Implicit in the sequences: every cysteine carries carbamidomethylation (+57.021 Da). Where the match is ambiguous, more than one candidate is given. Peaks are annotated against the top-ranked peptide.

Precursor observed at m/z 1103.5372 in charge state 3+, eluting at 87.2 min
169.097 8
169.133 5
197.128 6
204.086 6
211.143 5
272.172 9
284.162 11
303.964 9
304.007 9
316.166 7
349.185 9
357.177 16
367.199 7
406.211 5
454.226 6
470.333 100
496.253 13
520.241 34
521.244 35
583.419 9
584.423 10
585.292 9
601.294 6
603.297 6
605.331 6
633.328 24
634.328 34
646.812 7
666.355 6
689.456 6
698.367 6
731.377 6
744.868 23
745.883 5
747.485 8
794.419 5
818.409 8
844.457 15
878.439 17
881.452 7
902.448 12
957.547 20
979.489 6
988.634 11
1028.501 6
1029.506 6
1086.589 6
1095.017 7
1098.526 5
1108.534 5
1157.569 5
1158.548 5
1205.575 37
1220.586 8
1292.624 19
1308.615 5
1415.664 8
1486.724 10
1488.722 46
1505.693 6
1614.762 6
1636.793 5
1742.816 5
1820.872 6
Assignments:
y2 +PR 272.172
y8 878.439
y9 +T 979.489
y10 +E 1108.534
y11 +P 1205.575
y11 2+ 603.297
y12 +S 1292.624
y12 2+ 646.812
y14 +PV 1488.722
y14 2+ 744.868
y15 2+ +F 818.409
y17 2+ +PA 902.448
b12 1220.586
b15 +SPT 1505.693
b18 +PAF 1820.872
y6-NH3 601.294
internal PVS 284.162
internal PAF 316.166
internal PTPA 367.199
internal PYGTT 520.241
Call: IFSPTNSGSESISPTPAFPVSPETPYGTTSPR (90%)
Chemical formula: C147H222N36O51
Error: +0.4 ppm
Explained intensity: 36%
Bonds covered: 10 of 31
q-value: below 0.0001
Protein: Tensin 3 (TNS3, A0A3Q1MGZ2)
Residues: 1064-1095
Organism: Bos taurus
Neutral mass: 3307.590 Da

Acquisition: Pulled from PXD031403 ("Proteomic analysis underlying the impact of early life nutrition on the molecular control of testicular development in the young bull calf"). Species of origin: Bos taurus. Sample details: material: testes parenchyma. Digestion of the proteins employed trypsin. Fragmentation was carried out by HCD, with Q Exactive as the instrument.